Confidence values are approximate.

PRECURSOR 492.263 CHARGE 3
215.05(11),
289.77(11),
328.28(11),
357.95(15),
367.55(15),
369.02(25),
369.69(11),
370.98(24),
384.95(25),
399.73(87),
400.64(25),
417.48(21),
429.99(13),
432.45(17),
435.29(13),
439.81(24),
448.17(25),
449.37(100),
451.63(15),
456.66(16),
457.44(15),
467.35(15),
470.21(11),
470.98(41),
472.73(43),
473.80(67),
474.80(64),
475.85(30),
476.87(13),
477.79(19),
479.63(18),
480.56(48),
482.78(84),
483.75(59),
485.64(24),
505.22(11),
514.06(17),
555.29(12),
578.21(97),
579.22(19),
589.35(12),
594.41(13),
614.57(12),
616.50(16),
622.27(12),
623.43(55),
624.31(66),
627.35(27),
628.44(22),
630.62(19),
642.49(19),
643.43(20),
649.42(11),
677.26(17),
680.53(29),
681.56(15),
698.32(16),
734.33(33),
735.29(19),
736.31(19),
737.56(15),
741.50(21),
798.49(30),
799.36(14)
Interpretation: KWIVDVGVENMGK (prob. 99%)
Modified residues: none
Calculated mass: 1473.7650 Da
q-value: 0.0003
Neutral mass: 1473.767 Da
Stretches of unproven order: K1-D5, N10-K13
What each peak is: {"b7++": 399.73, "y8++": 417.48, "y4 or b8++": 449.37, "b9++": 514.06, "y5": 578.21, "y5 M+1": 579.22, "b5-H2O": 624.31, "b5": 642.49, "y6": 677.26, "y7": 734.33, "y7 M+1": 735.29, "b6": 741.50, "b7": 798.49, "b7 M+1": 799.36}

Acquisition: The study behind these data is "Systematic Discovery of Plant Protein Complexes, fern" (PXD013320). Species sampled: Ceratopteris richardii. The sample: run type: fraction series; material: frond extract; extract: native extract, size exclusion chromatography. The protease used was trypsin. The instrument was Orbitrap Fusion. Fragment tolerance: 0.5 m/z.